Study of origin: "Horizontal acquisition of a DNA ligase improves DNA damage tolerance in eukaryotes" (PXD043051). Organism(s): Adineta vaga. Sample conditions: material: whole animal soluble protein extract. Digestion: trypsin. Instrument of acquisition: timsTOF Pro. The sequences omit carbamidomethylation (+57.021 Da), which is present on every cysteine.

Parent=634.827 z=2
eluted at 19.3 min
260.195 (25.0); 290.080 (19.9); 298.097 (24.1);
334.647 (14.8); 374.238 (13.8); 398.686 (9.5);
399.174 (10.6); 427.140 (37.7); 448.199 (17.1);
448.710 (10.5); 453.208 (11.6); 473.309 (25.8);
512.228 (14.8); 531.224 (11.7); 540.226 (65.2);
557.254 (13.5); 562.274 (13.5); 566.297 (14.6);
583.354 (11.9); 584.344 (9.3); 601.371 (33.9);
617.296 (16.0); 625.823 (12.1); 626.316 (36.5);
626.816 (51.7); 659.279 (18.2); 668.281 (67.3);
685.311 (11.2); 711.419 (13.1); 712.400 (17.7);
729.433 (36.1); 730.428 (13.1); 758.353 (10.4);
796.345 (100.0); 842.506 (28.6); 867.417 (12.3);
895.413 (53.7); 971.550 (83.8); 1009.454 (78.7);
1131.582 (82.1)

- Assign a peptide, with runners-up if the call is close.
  {"HCEIQQVNLK": "high, 99%"}

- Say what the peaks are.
  796.345 = b6+, 971.550 = y8+, 1131.582 = y9+, 1009.454 = b8+, 668.281 = b5+, 540.226 = b4+, 895.413 = b7+, 626.816 = precursor-NH3++ M+1, 427.140 = b3+, 626.316 = precursor-NH3++, 729.433 = y6+, 601.371 = y5+, 842.506 = y7+, 473.309 = y4+, 260.195 = y2+, 298.097 = b2+, 290.080 = int(CE), 712.400 = y6-NH3+, 512.228 = a4+, 334.647 = b5++, 566.297 = y9++, 374.238 = y3+, 867.417 = a7+, 625.823 = precursor-H2O++, 531.224 = int(CEIQ), 584.344 = y5-NH3+

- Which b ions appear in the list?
  b2, b3, b4, b5, b6, b7 and b8.

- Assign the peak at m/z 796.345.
  The ion b6+ accounts for m/z 796.345: the first 6 residues (HCEIQQ), charge 1+.

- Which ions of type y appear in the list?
  y2, y3, y4, y5, y6, y7, y8 and y9.